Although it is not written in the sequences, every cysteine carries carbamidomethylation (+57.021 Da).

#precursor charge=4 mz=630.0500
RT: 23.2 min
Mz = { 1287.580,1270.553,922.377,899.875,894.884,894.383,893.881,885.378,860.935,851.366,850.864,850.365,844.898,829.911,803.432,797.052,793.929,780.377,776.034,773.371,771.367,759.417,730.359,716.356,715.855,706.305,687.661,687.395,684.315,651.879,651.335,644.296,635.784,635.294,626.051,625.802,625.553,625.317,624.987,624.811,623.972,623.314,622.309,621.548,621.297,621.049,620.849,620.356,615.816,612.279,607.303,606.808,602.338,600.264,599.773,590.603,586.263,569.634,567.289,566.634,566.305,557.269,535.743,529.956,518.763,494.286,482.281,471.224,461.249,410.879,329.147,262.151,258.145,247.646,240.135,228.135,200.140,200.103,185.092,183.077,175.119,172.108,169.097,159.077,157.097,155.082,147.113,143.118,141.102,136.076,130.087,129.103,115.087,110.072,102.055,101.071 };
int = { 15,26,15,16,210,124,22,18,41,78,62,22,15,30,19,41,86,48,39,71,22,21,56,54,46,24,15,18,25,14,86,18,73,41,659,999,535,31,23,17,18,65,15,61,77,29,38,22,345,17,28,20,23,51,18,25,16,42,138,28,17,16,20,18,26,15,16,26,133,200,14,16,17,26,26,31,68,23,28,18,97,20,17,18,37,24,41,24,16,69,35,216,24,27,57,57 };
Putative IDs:
  QAEKRSEEEEAPPDGAVAEYRR (prob. 0.90)
Elemental formula: C104H165N33O40
Monoisotopic mass: 2516.1892 Da
Error: -7.2 ppm
Explained intensity: 68%
Protein's organism: Homo sapiens
Precursor neutral mass: 2516.171 Da
Stretches of unproven order: R5-E7, G15-E19, Y20-R21
Assignments:
175.12 y1 +R
494.29 y3 +YR
247.65 y3(2+)
461.25 y8(2+)
518.76 y9(2+) +D
567.29 y10(2+) +P
615.82 y11(2+) +P
410.88 y11(3+)
651.34 y12(2+) +A
715.86 y13(2+) +E
780.38 y14(2+) +E
844.90 y15(2+) +E
687.66 y18(3+) +RSE
730.36 y19(3+) +K
773.37 y20(3+) +E
797.05 y21(3+) +A
200.10 b2 +QA
329.15 b3 +E
1287.58 b11
644.30 b11(2+)
606.81 y11-H2O(2+)
607.30 y11-NH3(2+)
771.37 y14-H2O(2+)
183.08 b2-NH3
471.22 b8-NH3(2+)
535.74 b9-NH3(2+)
599.77 b10-H2O(2+)
600.26 b10-NH3(2+)
1270.55 b11-NH3
635.29 b11-H2O(2+)
635.78 b11-NH3(2+)
684.32 b12-NH3(2+)
101.07 a1
172.11 a2
625.55 parent-H2O(4+)
625.80 parent-NH3(4+)
141.10 int. AP-CO
169.10 int. AP
228.14 int. GAV
240.14 int. EK-H2O
258.15 int. EK
102.06 immonium E
136.08 immonium Y
626.05 parent-NH3(4+) iso1
716.36 y13(2+) iso1

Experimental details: The specimen is from Homo sapiens. Experimental condition: strain: K562; material: nuclear fraction; extract: total protein; method: nanoLC-MS/MS Q Exactive Plus, data-dependent. The sample was digested using trypsin. The peptide ions were fragmented by HCD.